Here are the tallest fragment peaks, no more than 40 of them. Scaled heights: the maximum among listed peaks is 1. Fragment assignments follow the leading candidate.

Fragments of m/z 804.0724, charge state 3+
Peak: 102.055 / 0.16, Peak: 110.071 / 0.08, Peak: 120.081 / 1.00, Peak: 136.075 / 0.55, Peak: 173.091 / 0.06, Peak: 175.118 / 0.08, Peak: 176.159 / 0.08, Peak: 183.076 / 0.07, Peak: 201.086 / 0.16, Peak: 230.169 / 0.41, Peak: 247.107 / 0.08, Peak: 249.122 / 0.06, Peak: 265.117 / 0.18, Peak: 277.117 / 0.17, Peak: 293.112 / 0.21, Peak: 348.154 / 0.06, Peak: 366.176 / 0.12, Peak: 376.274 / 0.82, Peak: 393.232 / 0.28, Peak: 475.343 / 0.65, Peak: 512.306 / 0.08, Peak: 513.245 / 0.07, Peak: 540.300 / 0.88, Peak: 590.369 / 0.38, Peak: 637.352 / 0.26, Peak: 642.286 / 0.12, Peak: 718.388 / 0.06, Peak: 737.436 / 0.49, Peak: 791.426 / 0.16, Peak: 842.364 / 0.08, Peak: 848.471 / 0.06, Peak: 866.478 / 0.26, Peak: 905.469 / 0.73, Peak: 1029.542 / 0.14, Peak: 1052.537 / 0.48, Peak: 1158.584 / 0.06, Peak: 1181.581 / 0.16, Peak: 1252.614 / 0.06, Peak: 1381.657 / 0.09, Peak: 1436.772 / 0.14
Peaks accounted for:
376.274,y_1
475.343,y_2
590.369,y_3
737.436,y_4
866.478,y_5
1029.542,y_6
1158.584,y_7
393.232,b_1
540.300,b_2
637.352,b_3
791.426,b_5
905.469,b_6
1052.537,b_7
1181.581,b_8
1252.614,b_9
1381.657,b_10
848.471,y_5-18
512.306,a_2
173.091,int EA-28
183.076,int EA-18
201.086,int EA
249.122,int FE-28
265.117,int EY-28
277.117,int FE
293.112,int EY
348.154,int FEA
366.176,int PPGN
513.245,int PPGNF
642.286,int PPGNFE
102.055,Imm-E
120.081,Imm-F
136.075,Imm-Y
230.169,tag ion
Match: [TMT6plex]-YFPPGNFEAEYEFDVK[TMT6plex] (very strong)
Mods: a TMT 6/10/11-plex tag on the N-terminus and a TMT 6/10/11-plex tag on K16 | Formula: C110[13C]8H162N20[15N]2O32 | Calculated monoisotopic mass: 2409.1935 Da | Precursor mass error: +0.8 ppm | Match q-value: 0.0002 | Precursor neutral mass: 2409.195 Da | Order not fixed by the main ion series: P4-G5

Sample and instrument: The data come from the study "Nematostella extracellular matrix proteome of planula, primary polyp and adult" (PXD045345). Source organism: Nematostella vectensis. Sample details: material: decellularized mesoglea (extracellular matrix). Protease for the digest: trypsin. Note that the instrument was Q Exactive.